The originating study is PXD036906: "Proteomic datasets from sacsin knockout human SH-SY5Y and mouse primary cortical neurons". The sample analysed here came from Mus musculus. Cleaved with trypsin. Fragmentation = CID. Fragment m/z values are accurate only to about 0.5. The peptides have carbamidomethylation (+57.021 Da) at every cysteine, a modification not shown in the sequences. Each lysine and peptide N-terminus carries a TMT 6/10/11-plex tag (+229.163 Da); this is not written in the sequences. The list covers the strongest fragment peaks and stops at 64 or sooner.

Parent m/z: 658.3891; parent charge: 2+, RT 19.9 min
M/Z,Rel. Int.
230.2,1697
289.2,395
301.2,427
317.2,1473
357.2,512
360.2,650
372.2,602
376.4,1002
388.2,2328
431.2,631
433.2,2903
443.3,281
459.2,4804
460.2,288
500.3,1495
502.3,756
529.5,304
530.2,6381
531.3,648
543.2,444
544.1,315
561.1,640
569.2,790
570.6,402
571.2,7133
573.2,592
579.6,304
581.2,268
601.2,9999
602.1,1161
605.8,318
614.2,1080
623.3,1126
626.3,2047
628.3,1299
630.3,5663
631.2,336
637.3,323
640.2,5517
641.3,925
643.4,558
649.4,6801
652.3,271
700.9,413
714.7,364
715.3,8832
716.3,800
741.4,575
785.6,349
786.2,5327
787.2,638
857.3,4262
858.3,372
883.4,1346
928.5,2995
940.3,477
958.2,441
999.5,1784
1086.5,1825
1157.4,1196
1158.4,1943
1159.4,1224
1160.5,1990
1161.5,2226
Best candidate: SAAAAGPQGK
Match probability: 0.99
Molecular formula: C51[13C]8H100N14[15N]2O17; Precursor mass error: -1.9 ppm; Share of listed intensity explained: 65%; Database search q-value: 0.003; From protein: Msx2-interacting protein (Spen, Q62504)
Ion assignments: 601.2 b5; 715.3 y5; 649.4 prec-H2O++; 530.2 b4; 640.2 y4-H2O or b6-H2O; 786.2 y6; 459.2 b3; 857.3 y7; 928.5 y8; 433.2 y2; 388.2 b2; 999.5 y9; 500.3 y9++; 317.2 b1; 883.4 b8; 602.1 b5 iso1; 376.4 y1; 716.3 y5 iso1; 502.3 a4; 360.2 a2; 531.3 b4 iso1; 787.2 y6 iso1; 431.2 a3; 573.2 a5; 940.3 b9; 543.2 y3-H2O; 289.2 a1; 858.3 y7 iso1; 460.2 b3 iso1